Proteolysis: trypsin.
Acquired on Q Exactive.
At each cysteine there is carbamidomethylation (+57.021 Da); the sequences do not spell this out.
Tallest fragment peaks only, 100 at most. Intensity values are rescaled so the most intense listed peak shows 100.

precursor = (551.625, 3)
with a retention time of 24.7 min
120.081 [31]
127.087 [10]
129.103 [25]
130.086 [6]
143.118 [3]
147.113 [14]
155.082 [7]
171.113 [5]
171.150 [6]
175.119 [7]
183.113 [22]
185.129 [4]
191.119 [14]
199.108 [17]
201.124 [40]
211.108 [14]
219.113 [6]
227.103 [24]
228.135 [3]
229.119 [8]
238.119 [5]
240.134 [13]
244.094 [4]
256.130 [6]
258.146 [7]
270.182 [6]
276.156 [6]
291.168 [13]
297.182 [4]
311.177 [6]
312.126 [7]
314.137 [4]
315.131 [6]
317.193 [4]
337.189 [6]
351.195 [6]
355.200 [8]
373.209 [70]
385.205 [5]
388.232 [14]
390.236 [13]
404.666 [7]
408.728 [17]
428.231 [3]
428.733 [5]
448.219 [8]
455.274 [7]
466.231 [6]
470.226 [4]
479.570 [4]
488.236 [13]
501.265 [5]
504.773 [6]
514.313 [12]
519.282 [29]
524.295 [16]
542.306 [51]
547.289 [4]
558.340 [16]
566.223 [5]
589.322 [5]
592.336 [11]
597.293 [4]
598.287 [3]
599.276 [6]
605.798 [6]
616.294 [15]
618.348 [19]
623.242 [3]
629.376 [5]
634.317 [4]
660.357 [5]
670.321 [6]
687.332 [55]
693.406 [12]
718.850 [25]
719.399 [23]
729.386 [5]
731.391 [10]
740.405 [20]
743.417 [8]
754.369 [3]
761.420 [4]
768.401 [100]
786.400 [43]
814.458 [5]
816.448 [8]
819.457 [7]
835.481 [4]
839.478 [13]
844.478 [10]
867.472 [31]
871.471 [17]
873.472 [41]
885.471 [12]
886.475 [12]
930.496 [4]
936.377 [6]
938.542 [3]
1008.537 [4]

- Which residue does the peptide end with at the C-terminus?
  Lysine (K).

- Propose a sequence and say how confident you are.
  RQLGSPEVVAQDPEK
Conf.: 0.99

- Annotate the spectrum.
  - 768.401: b7
- 373.209: y3
- 687.332: y6
- 542.306: b5
- 786.400: y7
- 201.124: int. EV-CO
- 867.472: b8
- 129.103: y1-H2O
- 227.103: int. PE
- 740.405: a7
- 199.108: int. PE-CO
- 524.295: b5-H2O
- 616.294: y5
- 191.119: b3-NH3++
- 211.108: int. EV-H2O
- 147.113: y1
- 839.478: a8
- 488.236: y4
- 514.313: a5
- 886.475: y8 isotope
- 885.471: y8
- 355.200: y3-H2O
- 229.119: int. EV
- 455.274: b4
- 258.146: y2-H2O
- 130.086: y1-NH3
- 276.156: y2
- 270.182: int. VVA
- 315.131: int. AQD
- 311.177: b6-H2O++
- 171.113: int. LG
- 470.226: y4-H2O
- 314.137: int. SPE
- 244.094: int. QD
- 598.287: y5-H2O
- 143.118: int. LG-CO
Another precursor seems to contribute: FAPESDHGANAGLAAAR (3+, m/z 552.27): y1 175.119, b2 219.113, y3 317.193, y4 388.232, y6 558.340, y7 629.376, y8 743.417, y9 814.458, y10 871.471, y11 1008.537